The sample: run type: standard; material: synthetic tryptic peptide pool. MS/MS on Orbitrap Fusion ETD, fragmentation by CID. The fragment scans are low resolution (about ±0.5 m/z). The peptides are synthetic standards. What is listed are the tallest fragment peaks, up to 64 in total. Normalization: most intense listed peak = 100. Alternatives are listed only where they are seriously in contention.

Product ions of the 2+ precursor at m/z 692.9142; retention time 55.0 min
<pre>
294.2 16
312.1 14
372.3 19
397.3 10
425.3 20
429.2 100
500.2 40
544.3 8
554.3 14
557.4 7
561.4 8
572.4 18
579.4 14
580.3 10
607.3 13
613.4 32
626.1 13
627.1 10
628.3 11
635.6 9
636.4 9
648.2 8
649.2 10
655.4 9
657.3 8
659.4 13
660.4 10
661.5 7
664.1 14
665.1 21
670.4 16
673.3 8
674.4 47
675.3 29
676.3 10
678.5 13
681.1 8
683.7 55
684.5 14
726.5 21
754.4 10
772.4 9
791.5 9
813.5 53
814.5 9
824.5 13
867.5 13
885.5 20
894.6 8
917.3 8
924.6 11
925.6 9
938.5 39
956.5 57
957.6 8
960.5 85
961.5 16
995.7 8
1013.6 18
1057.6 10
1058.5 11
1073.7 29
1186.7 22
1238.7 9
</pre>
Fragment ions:
* 372.3 = y3
* 429.2 = y4
* 500.2 = y5
* 613.4 = y6
* 726.5 = y7
* 813.5 = y8
* 960.5 = y9
* 1073.7 = y10
* 1186.7 = y11
* 312.1 = b3
* 425.3 = b4
* 572.4 = b5
* 659.4 = b6
* 772.4 = b7
* 885.5 = b8
* 956.5 = b9
* 1013.6 = b10
* 1238.7 = b12
* 294.2 = b3-H2O
* 554.3 = b5-H2O
* 754.4 = b7-H2O
* 867.5 = b8-H2O
* 938.5 = b9-H2O
* 995.7 = b10-H2O
* 397.3 = a4
* 544.3 = a5
* 683.7 = parent-H2O++
* 814.5 = y8 isotope
* 957.6 = b9 isotope
* 961.5 = y9 isotope
Top hit: PTLLFSLLAGPQK
Confidence: 99%
Other contenders: none in contention
Modified residues: none; Formula: C66H109N15O17; Calculated mass: 1383.8126 Da; Cleavages seen: 10 of 12; Termini: one end was not made by the enzyme; Order not shown by the fragments: P1-T2, P11-Q12